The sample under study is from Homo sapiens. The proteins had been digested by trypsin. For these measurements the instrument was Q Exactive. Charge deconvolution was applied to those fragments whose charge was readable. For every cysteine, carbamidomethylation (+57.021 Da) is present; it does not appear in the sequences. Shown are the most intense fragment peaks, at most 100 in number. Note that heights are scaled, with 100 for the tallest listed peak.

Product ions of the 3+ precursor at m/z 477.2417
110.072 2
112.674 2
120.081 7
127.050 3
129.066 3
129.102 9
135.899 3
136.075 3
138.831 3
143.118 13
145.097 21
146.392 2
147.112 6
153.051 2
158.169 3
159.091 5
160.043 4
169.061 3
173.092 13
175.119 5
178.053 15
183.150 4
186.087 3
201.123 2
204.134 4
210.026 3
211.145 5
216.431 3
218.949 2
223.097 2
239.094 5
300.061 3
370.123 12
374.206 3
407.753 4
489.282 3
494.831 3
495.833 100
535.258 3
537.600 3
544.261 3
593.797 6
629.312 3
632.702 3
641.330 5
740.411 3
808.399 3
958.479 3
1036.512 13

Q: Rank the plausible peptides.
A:
1. TAAVESMVEHLSR	99%

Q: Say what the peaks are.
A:
  110.072 immonium H
  145.097 a2
  173.092 b2
  175.119 y1
  535.258 y9-H2O++
  544.261 y9++
  593.797 y10++
  629.312 y11++
  641.330 y5
  740.411 y6
  958.479 y8

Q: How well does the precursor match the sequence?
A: The deviation from the calculated m/z of 477.2416 is +0.1 ppm.

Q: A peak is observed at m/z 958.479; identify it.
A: m/z 958.479 = y8; the last 8 residues (SMVEHLSR), charge 1+.